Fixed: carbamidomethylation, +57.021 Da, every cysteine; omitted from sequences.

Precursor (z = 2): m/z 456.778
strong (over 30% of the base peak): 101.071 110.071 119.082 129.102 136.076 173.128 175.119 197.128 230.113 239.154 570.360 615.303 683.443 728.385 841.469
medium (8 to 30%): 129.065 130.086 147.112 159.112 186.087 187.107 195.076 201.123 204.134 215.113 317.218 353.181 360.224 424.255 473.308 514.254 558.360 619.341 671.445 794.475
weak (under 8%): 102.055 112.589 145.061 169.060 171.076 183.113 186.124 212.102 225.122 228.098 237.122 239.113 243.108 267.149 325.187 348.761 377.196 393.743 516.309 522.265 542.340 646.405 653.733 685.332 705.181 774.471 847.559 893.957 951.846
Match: TQLPLGGVK
Confidence in the match: strong, 90%
Lower-ranked matches: TQLPLGVGK, very weak, 5%
These differ by one swap of neighbours.
Formula: C41H73N11O12; Theoretical neutral mass: 911.5440 Da; Intensity explained: 33%; Bonds covered: 5 of 8; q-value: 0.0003; Protein's organism: Schistosoma mansoni; Order taken from the database: T1-Q2, G6-V8
Peak annotations for the first candidate: immonium Q 101.071, y1-H2O 129.102, y1-NH3 130.086, y1 147.112, b2-H2O 212.102, b2 230.113, b3-H2O 325.187, y4 360.224, int. PLGGV 424.255, y5 473.308, y6 570.360, y7 683.443, y8-NH3 794.475
Probable second peptide in the scan: VSGQGVILTHMAR (3+, m/z 456.92): y1 175.119, b2 187.107, y3 377.196, y4 514.254, y5 615.303, y6 728.385, y7 841.469

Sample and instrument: Taxon: Schistosoma mansoni. The sample: material: esophageal fragment of adult worm; time: adult, 45 days after mouse infection. Digestion of the proteins employed trypsin. The measurements were made on Q Exactive HF.